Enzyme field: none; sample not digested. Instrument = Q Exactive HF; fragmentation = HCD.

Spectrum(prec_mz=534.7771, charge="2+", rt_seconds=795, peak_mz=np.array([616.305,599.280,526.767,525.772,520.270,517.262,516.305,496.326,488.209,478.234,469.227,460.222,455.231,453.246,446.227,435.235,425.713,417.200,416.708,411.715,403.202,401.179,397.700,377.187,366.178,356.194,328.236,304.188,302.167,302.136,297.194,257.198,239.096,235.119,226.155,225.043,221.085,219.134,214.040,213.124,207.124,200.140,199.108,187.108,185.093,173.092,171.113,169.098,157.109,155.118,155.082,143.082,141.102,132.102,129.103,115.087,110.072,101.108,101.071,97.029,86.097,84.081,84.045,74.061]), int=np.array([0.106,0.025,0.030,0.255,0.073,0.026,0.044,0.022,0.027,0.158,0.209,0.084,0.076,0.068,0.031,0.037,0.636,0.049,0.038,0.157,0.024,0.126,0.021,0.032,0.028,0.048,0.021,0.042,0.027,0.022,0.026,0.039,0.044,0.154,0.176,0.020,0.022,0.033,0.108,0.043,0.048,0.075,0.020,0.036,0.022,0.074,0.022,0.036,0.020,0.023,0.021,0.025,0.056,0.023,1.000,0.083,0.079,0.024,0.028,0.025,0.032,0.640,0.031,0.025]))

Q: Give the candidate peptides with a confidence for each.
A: REDSKPHSL
Confidence: very high

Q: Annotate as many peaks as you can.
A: 84.045 (imm E-H2O) | 84.081 (imm K-NH3) | 86.097 (imm L/I) | 101.108 (imm K) | 110.072 (imm H) | 132.102 (y1) | 219.134 (y2) | 356.194 (y3) | 401.179 (b3) | 416.708 (b7-H2O 2+) | 417.200 (b7-NH3 2+) | 425.713 (b7 2+) | 435.235 (y4-H2O) | 453.246 (y4) | 460.222 (b8-H2O 2+) | 469.227 (b8 2+) | 488.209 (b4) | 525.772 (precursor-H2O 2+) | 599.280 (b5-NH3) | 616.305 (b5)

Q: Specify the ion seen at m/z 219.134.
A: The peak at m/z 219.134 is assigned to y2, which represents the last 2 residues (SL), charge 1+.